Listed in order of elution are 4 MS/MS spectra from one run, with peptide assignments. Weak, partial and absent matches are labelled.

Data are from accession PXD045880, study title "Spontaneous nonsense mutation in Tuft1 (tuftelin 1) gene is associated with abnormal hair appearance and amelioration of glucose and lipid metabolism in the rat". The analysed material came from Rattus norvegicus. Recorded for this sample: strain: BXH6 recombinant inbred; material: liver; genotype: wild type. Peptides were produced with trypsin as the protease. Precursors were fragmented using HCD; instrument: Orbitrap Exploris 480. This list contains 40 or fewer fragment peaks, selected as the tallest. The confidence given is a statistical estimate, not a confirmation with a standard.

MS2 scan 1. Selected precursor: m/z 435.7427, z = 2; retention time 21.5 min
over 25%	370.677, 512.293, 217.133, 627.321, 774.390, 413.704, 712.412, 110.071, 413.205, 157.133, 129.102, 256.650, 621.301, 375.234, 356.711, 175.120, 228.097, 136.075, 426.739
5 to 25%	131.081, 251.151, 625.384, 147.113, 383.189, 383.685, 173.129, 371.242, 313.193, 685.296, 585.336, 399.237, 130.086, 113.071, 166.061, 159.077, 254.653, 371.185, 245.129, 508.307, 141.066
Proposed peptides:
#1 GTSLHSLR (0.85)
Assignments: 110.071 immonium H, 131.081 a2, 141.066 b2-H2O, 159.077 b2, 175.120 y1, 228.097 b3-H2O, 256.650 y4(2+), 313.193 y5(2+), 356.711 y6(2+), 375.234 y3, 426.739 parent-H2O(2+), 512.293 y4, 625.384 y5, 712.412 y6

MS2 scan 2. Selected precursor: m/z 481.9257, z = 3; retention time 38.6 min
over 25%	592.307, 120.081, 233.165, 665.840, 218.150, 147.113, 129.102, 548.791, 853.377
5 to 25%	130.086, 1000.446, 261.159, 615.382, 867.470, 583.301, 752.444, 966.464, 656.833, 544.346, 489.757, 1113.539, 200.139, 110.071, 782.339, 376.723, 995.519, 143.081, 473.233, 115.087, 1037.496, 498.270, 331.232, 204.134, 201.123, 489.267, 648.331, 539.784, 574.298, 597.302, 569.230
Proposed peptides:
#1 DSGLLPLLQDMNK (0.40)
Assignments: 129.102 y1-H2O, 130.086 y1-NH3, 147.113 y1, 261.159 y2, 583.301 b6

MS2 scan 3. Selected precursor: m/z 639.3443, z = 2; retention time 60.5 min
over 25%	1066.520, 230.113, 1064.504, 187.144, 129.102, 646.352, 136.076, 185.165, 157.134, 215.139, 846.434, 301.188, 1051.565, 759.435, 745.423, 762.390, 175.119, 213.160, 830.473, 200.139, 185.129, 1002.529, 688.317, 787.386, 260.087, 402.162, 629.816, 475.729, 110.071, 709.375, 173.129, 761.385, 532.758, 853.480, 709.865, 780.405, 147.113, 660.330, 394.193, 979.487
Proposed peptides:
#1 KAWKM(+15.99)QGVGEK (0.30)
#2 LGMTLVTTANEK (0.20)
More than one sequence is compatible with the scan.
Assignments for the first candidate: 129.102 y1-H2O, 147.113 y1, 200.139 b2, 846.434 b7, 1002.529 b9

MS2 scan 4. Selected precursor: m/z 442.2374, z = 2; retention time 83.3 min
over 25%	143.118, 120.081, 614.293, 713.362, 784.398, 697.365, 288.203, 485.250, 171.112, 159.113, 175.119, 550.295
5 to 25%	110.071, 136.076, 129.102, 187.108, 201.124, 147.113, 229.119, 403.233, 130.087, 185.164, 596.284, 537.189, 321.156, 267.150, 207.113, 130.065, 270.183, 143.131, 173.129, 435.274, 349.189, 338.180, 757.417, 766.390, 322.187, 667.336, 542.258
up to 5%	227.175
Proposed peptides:
#1 SVFDLFR (0.85)
Assignments: 120.081 immonium F, 159.113 a2, 175.119 y1, 187.108 b2, 322.187 y2, 349.189 y5(2+), 435.274 y3, 550.295 y4, 697.365 y5